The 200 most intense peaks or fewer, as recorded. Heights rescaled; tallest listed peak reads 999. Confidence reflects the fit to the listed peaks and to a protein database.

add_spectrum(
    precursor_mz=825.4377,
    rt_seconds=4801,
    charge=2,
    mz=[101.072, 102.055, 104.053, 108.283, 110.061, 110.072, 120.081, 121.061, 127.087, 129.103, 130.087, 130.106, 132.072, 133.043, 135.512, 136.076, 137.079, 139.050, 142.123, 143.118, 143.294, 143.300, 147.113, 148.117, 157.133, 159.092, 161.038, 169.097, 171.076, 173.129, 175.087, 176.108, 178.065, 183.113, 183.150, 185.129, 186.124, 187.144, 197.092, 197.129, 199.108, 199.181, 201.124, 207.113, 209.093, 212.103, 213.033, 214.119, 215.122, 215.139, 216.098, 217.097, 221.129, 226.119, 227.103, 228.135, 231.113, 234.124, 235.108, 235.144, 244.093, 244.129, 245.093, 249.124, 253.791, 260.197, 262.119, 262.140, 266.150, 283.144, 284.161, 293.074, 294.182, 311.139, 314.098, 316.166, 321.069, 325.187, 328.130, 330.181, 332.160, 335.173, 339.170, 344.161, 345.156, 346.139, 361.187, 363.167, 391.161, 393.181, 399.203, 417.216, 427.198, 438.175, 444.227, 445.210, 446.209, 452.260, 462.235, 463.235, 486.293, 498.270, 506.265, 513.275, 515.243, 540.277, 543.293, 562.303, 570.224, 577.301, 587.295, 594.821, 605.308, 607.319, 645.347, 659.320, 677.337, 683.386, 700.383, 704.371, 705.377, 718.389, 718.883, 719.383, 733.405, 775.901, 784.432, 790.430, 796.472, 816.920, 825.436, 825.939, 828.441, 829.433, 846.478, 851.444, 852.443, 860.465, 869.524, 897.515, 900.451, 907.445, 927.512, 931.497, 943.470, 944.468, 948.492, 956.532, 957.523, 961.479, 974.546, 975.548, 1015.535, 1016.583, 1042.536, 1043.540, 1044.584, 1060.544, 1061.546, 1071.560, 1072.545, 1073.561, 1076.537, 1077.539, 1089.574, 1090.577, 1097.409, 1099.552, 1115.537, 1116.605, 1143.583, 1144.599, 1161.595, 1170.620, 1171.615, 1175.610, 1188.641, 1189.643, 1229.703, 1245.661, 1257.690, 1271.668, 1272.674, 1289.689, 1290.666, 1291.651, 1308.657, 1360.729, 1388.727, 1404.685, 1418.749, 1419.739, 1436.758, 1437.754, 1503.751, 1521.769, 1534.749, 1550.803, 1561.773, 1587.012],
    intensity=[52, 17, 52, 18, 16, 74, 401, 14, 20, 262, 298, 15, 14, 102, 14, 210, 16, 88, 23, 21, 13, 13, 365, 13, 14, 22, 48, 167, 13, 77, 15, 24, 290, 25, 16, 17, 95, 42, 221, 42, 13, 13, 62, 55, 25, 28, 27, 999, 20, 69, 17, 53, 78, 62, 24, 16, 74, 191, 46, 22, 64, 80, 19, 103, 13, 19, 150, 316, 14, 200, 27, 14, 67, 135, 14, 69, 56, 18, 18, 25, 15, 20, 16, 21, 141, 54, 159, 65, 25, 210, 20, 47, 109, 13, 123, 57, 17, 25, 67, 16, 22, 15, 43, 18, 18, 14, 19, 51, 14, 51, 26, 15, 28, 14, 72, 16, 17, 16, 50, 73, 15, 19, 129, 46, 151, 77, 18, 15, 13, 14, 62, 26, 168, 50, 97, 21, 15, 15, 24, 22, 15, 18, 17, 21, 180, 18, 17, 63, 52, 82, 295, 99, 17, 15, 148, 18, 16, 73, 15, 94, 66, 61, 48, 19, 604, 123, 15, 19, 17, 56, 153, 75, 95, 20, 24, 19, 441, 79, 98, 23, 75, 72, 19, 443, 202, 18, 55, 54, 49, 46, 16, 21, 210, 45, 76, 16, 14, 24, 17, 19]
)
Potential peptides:
1. VNFTVDQIRAIMDK, near certain
Modifications: none; Calculated monoisotopic mass: 1648.8607 Da; Share of listed intensity explained: 62%; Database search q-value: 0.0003; Protein: Elongation factor 2 (Eef2, P58252); Species: Mus musculus; Neutral mass: 1648.861 Da
Fragment assignments:
m/z 101.072: imm Q
m/z 104.053: imm M
m/z 120.081: imm F
m/z 129.103: y1-H2O
m/z 130.087: y1-NH3
m/z 130.106: y1-H2O isotope
m/z 147.113: y1
m/z 148.117: y1 isotope
m/z 157.133: AI-CO internal
m/z 173.129: TV-CO internal
m/z 183.113: TV-H2O internal
m/z 185.129: AI internal
m/z 186.124: a2
m/z 197.092: b2-NH3
m/z 201.124: TV internal
m/z 214.119: b2
m/z 215.122: b2 isotope
m/z 216.098: DQ-CO internal
m/z 221.129: FT-CO internal
m/z 231.113: FT-H2O internal
m/z 234.124: NF-CO internal
m/z 244.093: DQ internal
m/z 244.129: y2-H2O
m/z 249.124: FT internal
m/z 262.119: NF internal
m/z 262.140: y2
m/z 344.161: b3-NH3
m/z 345.156: NFT-H2O internal
m/z 361.187: b3
m/z 363.167: NFT internal
m/z 393.181: y3
m/z 444.227: b4-H2O
m/z 445.210: b4-NH3
m/z 446.209: b4-NH3 isotope
m/z 462.235: b4
m/z 506.265: y4
m/z 513.275: DQIR internal
m/z 543.293: b5-H2O
m/z 577.301: y5
m/z 594.821: y10^2+
m/z 645.347: y11^2+
m/z 718.883: y12^2+
m/z 719.383: y12^2+ isotope
m/z 733.405: y6
m/z 775.901: y13^2+
m/z 816.920: prec-NH3^2+
m/z 825.436: prec^2+
m/z 825.939: prec^2+ isotope
m/z 900.451: b8-NH3
m/z 956.532: y8-H2O
m/z 957.523: y8-NH3
m/z 974.546: y8
m/z 975.548: y8 isotope
m/z 1071.560: y9-H2O
m/z 1072.545: y9-NH3
m/z 1089.574: y9
m/z 1090.577: y9 isotope
m/z 1170.620: y10-H2O
m/z 1171.615: y10-NH3
m/z 1188.641: y10
m/z 1189.643: y10 isotope
m/z 1229.703: a11
m/z 1257.690: b11
m/z 1271.668: y11-H2O
m/z 1272.674: y11-H2O isotope
m/z 1289.689: y11
m/z 1388.727: b12
m/z 1418.749: y12-H2O
m/z 1419.739: y12-NH3
m/z 1436.758: y12
m/z 1437.754: y12 isotope
m/z 1503.751: b13
m/z 1550.803: y13
Probable second peptide in the scan: YFYVSAEQVVQGMK, charge 2, m/z 824.91; its peaks: b2 311.139, y3 335.173, y4 463.235, y5 562.303, y10 1076.537, y11 1175.610

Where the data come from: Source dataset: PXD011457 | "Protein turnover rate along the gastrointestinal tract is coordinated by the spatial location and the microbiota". The sample was taken from Mus musculus. Conditions of this sample: fraction: SAX fraction pH 3. The sample was digested using trypsin. Fragmentation by HCD.